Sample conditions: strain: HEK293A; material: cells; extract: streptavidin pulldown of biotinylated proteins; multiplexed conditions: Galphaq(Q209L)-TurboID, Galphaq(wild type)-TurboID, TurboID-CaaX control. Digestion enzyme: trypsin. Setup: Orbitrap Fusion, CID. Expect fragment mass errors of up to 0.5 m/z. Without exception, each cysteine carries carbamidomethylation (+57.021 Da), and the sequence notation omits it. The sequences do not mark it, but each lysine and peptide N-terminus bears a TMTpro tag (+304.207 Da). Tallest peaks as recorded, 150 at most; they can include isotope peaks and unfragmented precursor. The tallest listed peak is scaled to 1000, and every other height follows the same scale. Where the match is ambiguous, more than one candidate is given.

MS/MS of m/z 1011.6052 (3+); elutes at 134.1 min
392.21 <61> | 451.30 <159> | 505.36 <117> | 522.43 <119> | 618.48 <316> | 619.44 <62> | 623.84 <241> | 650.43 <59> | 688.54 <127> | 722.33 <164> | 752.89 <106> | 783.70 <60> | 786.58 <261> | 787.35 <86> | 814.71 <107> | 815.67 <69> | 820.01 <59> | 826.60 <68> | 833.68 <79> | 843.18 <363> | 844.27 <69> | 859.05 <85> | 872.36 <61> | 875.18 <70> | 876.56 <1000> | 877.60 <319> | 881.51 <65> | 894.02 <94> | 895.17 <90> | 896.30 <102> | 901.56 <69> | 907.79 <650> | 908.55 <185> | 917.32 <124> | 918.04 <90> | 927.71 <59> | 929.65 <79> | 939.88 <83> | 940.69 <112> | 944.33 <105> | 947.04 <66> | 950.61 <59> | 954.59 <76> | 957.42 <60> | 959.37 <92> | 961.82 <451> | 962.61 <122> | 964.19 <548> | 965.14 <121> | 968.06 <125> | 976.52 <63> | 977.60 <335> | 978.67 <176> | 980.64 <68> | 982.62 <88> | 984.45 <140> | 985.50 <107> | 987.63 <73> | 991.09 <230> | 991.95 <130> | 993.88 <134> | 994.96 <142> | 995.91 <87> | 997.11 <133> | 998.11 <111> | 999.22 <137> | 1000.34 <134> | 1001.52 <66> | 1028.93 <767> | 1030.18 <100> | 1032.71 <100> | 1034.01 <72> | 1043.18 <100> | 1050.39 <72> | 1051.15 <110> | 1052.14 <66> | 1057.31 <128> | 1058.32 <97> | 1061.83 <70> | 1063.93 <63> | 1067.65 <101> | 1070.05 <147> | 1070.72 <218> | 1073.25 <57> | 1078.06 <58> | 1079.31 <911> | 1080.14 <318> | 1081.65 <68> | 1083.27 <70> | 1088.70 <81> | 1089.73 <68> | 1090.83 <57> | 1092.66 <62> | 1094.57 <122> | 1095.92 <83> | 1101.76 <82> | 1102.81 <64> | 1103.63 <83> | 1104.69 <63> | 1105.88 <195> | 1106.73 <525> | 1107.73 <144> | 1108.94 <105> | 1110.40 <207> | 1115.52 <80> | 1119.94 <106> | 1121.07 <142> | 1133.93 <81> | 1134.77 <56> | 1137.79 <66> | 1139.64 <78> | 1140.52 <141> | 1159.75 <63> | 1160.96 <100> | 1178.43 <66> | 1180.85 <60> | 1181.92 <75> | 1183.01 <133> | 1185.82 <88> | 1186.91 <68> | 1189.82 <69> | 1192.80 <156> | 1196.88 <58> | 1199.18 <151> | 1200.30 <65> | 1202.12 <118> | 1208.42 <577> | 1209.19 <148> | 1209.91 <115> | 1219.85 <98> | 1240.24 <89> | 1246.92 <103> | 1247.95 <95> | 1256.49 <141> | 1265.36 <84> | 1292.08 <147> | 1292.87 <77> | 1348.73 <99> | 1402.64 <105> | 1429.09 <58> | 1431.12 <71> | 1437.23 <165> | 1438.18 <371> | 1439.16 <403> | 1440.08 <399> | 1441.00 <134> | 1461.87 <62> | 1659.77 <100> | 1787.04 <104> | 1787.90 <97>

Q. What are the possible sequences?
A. SLLPVKPVEIEIETPEQAK
Estimated confidence: 0.99
Could also be: none

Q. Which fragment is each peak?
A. b1 (392.21); y1 (451.30); b2 (505.36); y2 (522.43); b3 (618.48); b3+i (619.44); y3 (650.43); b9(2+) or a5 (786.58); b5 (814.71); b5+i (815.67); b10(2+) (843.18); y5 (876.56); y5+i (877.60); y13(2+) (894.02); b11(2+) (907.79); b12(2+) (964.19); y6 (977.60); y6+i (978.67); b13(2+) (1028.93); b14(2+) (1079.31); y7-H2O (1088.70); y7-H2O+i (1089.73); y7 (1106.73); y7+i (1107.73); y14(2+) (1110.40); y15(2+) (1159.75); y16(2+) (1208.42); y8 (1219.85); b6 (1246.92); b6+i (1247.95); b18(2+) (1292.08); y9 (1348.73); y10 (1461.87); y13 (1787.04); y13+i (1787.90)

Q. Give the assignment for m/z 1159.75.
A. m/z 1159.75 is assigned as y15(2+), that is, the last 15 residues (VKPVEIEIETPEQAK), charge 2+.

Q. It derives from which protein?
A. DNA repair protein complementing XP-C cells (XPC, Q01831), residues 156 to 174.